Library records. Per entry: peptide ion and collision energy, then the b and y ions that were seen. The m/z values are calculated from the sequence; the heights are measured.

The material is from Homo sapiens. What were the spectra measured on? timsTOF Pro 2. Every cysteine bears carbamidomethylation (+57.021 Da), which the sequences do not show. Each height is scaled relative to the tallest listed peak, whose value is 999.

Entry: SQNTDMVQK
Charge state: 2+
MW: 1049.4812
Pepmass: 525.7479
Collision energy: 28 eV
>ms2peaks
mz=216.098 int=306 = b2, mz=275.171 int=123 = y2, mz=374.240 int=128 = y3
mz=431.188 int=131 = b4, mz=505.280 int=134 = y4, mz=546.215 int=147 = b5
mz=620.307 int=251 = y5, mz=677.256 int=63 = b6, mz=721.355 int=188 = y6
mz=776.324 int=101 = b7, mz=835.398 int=999 = y7, mz=904.383 int=33 = b8
mz=963.456 int=158 = y8

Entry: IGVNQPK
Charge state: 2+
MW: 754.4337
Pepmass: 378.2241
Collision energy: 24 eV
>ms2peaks
mz=244.166 int=64 = y2, mz=372.224 int=29 = y3, mz=384.224 int=11 = b4
mz=486.267 int=52 = y4, mz=512.283 int=10 = b5, mz=585.336 int=176 = y5
mz=609.336 int=23 = b6, mz=642.357 int=999 = y6

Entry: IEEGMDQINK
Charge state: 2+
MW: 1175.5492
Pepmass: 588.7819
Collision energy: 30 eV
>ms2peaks
mz=243.134 int=175 = b2, mz=261.156 int=111 = y2, mz=372.177 int=88 = b3
mz=374.240 int=85 = y3, mz=429.198 int=62 = b4, mz=502.298 int=96 = y4
mz=560.238 int=23 = b5, mz=617.325 int=120 = y5, mz=675.265 int=12 = b6
mz=748.366 int=56 = y6, mz=803.324 int=26 = b7, mz=805.387 int=339 = y7
mz=916.408 int=87 = b8, mz=934.430 int=999 = y8, mz=1030.451 int=75 = b9
mz=1063.472 int=306 = y9

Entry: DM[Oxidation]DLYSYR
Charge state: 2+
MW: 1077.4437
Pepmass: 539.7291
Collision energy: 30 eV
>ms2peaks
mz=263.070 int=230 = b2, mz=338.182 int=131 = y2, mz=378.097 int=325 = b3
mz=425.214 int=416 = y3, mz=491.181 int=60 = b4, mz=588.278 int=560 = y4
mz=654.244 int=86 = b5, mz=701.362 int=186 = y5, mz=741.276 int=37 = b6
mz=816.389 int=999 = y6, mz=963.424 int=91 = y7

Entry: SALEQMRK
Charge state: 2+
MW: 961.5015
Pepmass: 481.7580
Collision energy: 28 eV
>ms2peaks
mz=303.214 int=152 = y2, mz=401.203 int=128 = b4, mz=434.254 int=106 = y3
mz=562.313 int=414 = y4, mz=691.356 int=928 = y5, mz=804.440 int=999 = y6
mz=816.403 int=185 = b7, mz=875.477 int=158 = y7

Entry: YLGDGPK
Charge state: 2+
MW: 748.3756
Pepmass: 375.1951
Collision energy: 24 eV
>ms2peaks
mz=244.166 int=141 = y2, mz=277.155 int=94 = b2, mz=301.187 int=289 = y3
mz=416.214 int=308 = y4, mz=473.235 int=763 = y5, mz=506.225 int=83 = b5
mz=586.320 int=999 = y6